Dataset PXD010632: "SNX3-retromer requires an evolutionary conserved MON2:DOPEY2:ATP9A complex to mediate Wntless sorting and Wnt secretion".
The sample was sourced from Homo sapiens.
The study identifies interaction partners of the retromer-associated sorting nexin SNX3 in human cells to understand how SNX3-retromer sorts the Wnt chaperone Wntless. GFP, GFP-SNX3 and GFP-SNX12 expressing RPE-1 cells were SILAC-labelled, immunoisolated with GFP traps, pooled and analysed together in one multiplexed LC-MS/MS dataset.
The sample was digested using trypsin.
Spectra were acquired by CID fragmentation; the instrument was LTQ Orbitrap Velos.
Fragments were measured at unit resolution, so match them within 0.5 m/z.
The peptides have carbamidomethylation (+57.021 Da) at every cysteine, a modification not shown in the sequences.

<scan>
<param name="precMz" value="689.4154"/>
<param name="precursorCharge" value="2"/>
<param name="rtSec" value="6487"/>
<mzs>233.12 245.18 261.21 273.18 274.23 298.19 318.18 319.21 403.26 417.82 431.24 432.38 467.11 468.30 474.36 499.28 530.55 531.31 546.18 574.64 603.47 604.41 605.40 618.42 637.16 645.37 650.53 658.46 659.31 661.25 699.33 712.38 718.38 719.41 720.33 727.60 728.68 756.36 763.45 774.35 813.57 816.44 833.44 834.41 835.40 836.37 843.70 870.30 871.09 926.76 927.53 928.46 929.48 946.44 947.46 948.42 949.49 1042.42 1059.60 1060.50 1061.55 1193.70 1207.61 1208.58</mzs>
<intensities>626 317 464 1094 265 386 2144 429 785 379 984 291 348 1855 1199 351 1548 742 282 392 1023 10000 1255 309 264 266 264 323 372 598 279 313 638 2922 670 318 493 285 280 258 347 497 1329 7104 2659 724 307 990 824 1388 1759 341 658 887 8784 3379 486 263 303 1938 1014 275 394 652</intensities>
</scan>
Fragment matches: 298.19 (y2 +LR[Label:13C(6)15N(4)]), 468.30 (y4 +GI), 604.41 (y5 +K[Label:13C(6)15N(2)]), 719.41 (y6 +D), 834.41 (y7 +D), 417.82 (y7^2+), 947.46 (y8 +I), 474.36 (y8^2+), 1060.50 (y9 +I), 1207.61 (y10 +F), 318.18 (b3 +GLF), 431.24 (b4 +I), 659.31 (b6 +ID), 774.35 (b7 +D), 1193.70 (b11), 816.44 (y7-H2O), 929.48 (y8-H2O), 756.36 (b7-H2O), 403.26 (a4), 432.38 (b4 13C), 605.40 (y5 13C), 720.33 (y6 13C), 835.40 (y7 13C), 948.42 (y8 13C), 1061.55 (y9 13C)
Interpretation: GLFIIDDK[Label:13C(6)15N(2)]GILR[Label:13C(6)15N(4)] (almost certain)
PTMs: a heavy SILAC label on K8 and a heavy SILAC label on R12
Molecular formula: C51[13C]12H106N10[15N]6O17
Explained intensity: 69%
Measured neutral mass: 1376.816 Da
Residues the ladder does not order: G1-L2, G9-I10